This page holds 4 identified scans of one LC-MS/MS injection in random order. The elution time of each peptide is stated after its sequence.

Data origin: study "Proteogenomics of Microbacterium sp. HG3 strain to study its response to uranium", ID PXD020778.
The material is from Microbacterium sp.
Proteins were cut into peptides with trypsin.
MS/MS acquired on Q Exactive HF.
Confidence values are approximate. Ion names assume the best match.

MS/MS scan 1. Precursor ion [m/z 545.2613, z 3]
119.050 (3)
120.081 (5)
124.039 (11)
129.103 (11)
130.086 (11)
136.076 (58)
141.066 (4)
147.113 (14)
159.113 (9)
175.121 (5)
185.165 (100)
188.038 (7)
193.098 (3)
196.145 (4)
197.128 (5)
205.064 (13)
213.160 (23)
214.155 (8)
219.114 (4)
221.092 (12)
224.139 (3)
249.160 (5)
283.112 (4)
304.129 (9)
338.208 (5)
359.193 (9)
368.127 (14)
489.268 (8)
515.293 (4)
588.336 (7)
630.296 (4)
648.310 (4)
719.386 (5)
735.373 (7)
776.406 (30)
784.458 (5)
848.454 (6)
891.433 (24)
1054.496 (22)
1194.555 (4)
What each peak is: y1 147.113, y3 359.193, y4 515.293, y6 719.386, y7 776.406, y8 891.433, y9 1054.496, b2 213.160, y1-H2O 129.103, y1-NH3 130.086, y11-CH4SO 1194.555, a2 185.165, internal YG-CO 193.098, internal GM[+15.9949] 205.064, internal YG 221.092, internal YGM[+15.9949] 368.127, imm F 120.081, imm Y 136.076
Likeliest peptide: VIYGM[+15.9949]YDGGFRPDK (99%)
Probable co-eluting peptide: QLLM[+15.9949]VGGVEK, 2+, precursor 545.30. Ions: y5 489.268, y6 588.336, y7 735.373, y8 848.454
RT (min): 39.0

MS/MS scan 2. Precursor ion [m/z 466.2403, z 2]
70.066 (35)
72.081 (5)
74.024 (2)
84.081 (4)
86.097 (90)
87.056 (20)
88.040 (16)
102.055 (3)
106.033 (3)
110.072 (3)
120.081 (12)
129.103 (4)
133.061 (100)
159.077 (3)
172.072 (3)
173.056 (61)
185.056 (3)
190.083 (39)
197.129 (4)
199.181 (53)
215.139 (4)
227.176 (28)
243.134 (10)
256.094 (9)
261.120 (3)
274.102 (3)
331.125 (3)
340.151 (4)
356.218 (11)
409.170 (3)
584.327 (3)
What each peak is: y1 133.061, y2 190.083, y3 261.120, b2 227.176, b3 356.218, b5 584.327, y2-H2O 172.072, y2-NH3 173.056, y4-NH3 331.125, a2 199.181, internal SA 159.077, internal IE-CO 215.139, internal IE 243.134, internal DSA-H2O 256.094, internal DSA 274.102, imm L/I 86.097, imm N 87.056, imm D 88.040, imm E 102.055
Likeliest peptide: LIELDSAGN (99%)
RT (min): 55.1

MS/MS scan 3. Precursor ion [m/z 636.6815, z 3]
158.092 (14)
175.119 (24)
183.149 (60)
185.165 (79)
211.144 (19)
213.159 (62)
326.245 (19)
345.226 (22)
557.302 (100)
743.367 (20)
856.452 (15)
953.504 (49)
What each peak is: y1 175.119, y3 345.226, y5 557.302, y7 743.367, y8 856.452, y9 953.504, b2 213.159, b3 326.245, y1-NH3 158.092, a2 185.165, internal PL-CO 183.149, internal PL 211.144
Likeliest peptide: IVLFYAFTPLADPDAVR (99%)
RT (min): 117.0

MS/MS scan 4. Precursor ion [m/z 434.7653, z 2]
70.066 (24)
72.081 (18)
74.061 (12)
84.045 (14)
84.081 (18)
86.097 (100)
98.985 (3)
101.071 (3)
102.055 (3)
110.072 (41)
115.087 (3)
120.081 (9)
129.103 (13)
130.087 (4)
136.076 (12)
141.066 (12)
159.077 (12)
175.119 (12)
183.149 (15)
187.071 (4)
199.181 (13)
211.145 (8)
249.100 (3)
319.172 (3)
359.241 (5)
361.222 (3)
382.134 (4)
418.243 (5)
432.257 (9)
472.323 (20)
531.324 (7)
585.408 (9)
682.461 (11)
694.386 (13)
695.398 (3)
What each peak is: y1 175.119, y3 359.241, y4 472.323, y5 585.408, y6 682.461, b2 187.071, a2 159.077, internal PL-CO 183.149, internal PL 211.145, imm P 70.066, imm E-H2O 84.045, imm L/I 86.097, imm E 102.055
Likeliest peptide: GEPLLIAR (99%)
Probable co-eluting peptide: LLDEHYLVGSR, 3+, precursor 434.57. Ions: y3 319.172, y4 418.243, y5 531.324, y6 694.386
RT (min): 40.5